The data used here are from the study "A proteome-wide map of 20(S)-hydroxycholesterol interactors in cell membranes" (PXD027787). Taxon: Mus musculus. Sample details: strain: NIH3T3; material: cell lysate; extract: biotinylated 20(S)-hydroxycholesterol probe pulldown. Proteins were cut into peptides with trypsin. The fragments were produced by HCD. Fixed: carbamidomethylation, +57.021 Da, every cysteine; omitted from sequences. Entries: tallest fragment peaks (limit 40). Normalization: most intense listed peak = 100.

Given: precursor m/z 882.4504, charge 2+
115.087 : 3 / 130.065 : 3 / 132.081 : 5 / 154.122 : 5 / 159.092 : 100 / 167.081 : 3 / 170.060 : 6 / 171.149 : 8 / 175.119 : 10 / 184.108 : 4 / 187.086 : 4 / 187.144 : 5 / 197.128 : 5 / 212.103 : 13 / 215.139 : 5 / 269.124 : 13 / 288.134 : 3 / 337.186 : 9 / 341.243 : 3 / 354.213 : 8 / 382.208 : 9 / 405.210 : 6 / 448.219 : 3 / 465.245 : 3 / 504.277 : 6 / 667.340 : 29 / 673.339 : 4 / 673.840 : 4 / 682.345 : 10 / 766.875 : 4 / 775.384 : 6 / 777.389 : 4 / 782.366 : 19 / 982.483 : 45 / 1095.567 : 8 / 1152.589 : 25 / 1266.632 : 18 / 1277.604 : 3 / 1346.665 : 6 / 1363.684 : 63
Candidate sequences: {"ITWPNGLTVDYVTER": "99%"}
Monoisotopic mass: 1762.8890 Da
Precursor mass error: -1.6 ppm
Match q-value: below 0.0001
From protein: Prolow-density lipoprotein receptor-related protein 1 (Lrp1, Q91ZX7)
Measured neutral mass: 1762.886 Da
Peak annotations: 159.092 = immonium W, 175.119 = y1, 184.108 = internal PN-CO, 187.144 = a2, 197.128 = b2-H2O, 212.103 = internal PN, 215.139 = b2, 269.124 = internal PNG, 288.134 = internal TW, 382.208 = internal PNGL, 405.210 = y3, 504.277 = y4, 667.340 = y5, 673.339 = y12-H2O^2, 673.840 = y12-H2O^2 13C, 682.345 = y12^2, 766.875 = y13-NH3^2, 775.384 = y13^2, 782.366 = y6, 982.483 = y8, 1095.567 = y9, 1152.589 = y10, 1266.632 = y11, 1346.665 = y12-NH3, 1363.684 = y12